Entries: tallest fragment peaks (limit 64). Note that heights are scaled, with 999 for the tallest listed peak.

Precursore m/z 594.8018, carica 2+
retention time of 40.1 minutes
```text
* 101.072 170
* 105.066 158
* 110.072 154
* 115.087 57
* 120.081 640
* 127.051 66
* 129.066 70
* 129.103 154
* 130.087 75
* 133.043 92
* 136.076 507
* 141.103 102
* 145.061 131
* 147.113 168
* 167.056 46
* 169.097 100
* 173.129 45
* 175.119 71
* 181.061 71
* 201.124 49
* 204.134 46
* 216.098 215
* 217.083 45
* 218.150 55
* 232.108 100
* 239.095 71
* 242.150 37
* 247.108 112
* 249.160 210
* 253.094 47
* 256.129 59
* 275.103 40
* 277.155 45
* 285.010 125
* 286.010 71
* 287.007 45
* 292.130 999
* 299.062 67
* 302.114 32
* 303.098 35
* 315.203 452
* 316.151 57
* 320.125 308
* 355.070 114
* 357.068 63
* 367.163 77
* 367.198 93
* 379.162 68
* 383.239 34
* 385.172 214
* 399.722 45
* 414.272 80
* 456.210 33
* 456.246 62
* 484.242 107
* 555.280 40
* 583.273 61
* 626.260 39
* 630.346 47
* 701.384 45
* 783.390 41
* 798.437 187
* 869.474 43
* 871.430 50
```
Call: [Carbamidomethyl]-DFAPASEVPAK 0.40; else D[Carbamidomethyl]FAPASEVPAK 0.25; else anything else 0.35
Positional isomers that this scan does not fully resolve.
Fragment ions for the leading candidate: 292.130 is a2+, 120.081 is imm. F, 315.203 is y3+, 320.125 is b2+, 385.172 is internal PASE, 798.437 is y8+, 147.113 is y1+, 129.103 is y1-H2O+, 145.061 is a1+, 484.242 is internal PASEV, 141.103 is internal AP-CO, 169.097 is internal AP, 414.272 is y4+, 130.087 is y1-NH3+, 256.129 is internal PAS, 316.151 is internal SEV, 218.150 is y2+, 201.124 is y2-NH3+, 630.346 is y6+, 701.384 is y7+, 217.083 is internal SE, 399.722 is y8++, 869.474 is y9+, 302.114 is b2-H2O+

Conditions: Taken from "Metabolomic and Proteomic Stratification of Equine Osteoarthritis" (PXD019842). The sample comes from Equus caballus. The sample: material: synovial fluid; extract: ProteoMiner depleted. Peptides were generated by digestion with trypsin. Mass spectrometer: Q Exactive.